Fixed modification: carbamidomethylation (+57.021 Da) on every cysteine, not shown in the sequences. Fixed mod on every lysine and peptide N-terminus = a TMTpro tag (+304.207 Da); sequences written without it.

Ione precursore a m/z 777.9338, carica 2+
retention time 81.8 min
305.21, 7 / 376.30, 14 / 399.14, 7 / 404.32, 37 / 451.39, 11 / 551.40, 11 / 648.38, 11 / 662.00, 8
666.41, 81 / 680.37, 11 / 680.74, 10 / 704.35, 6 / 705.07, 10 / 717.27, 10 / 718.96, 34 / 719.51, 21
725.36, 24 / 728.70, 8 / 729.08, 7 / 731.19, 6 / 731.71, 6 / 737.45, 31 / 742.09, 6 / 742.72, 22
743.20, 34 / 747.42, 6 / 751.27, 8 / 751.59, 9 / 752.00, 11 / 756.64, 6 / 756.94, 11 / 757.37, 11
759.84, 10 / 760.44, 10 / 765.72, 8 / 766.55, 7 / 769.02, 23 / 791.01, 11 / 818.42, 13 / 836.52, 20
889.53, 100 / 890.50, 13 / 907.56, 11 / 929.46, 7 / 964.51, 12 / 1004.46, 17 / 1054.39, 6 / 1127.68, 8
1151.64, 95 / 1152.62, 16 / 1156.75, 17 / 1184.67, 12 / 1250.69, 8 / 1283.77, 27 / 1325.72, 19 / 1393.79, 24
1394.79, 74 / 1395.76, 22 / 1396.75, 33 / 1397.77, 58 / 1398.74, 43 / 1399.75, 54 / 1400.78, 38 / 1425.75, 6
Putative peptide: VFDAVAGYGVPR 0.99
Mods: only the fixed ones
Chemical formula: C66[13C]7H112N16[15N]2O19
Calculated mass: 1553.8527 Da
Precursor mass error: +0.2 ppm
Intensity explained: 44%
Backbone bonds with an ion: 10 of 11
Protein: Uroporphyrinogen decarboxylase (hemE, A0A291QHD5)
Position in protein: 240-251
Species: Streptomyces formicae
Order taken from the database: P11-R12
Ions assigned:
a1 376.30
b1 404.32
b2 551.40
y6 or b3-H2O 648.38
b3 666.41
y7 or b4-H2O 719.51
b4 737.45
precursor-H2O 2+ 769.02
y8 or b5-H2O 818.42
b5 836.52
y9 889.53
y9 iso1 890.50
b6 907.56
b7 964.51
y10 1004.46
b8 1127.68
y11 1151.64
y11 iso1 1152.62
b9 1184.67
b10 1283.77

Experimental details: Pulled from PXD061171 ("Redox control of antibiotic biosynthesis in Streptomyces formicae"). Species sampled: Streptomyces formicae. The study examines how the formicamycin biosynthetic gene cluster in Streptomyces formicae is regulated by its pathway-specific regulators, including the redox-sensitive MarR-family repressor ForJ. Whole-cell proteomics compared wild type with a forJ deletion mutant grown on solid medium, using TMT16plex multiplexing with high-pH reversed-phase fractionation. Sample conditions: material: whole-cell biomass; medium: SFM agar; time: 5 days growth. Digestion protease: trypsin. Acquired on Orbitrap Eclipse with CID. MS2 resolution: low (0.5 m/z tolerance).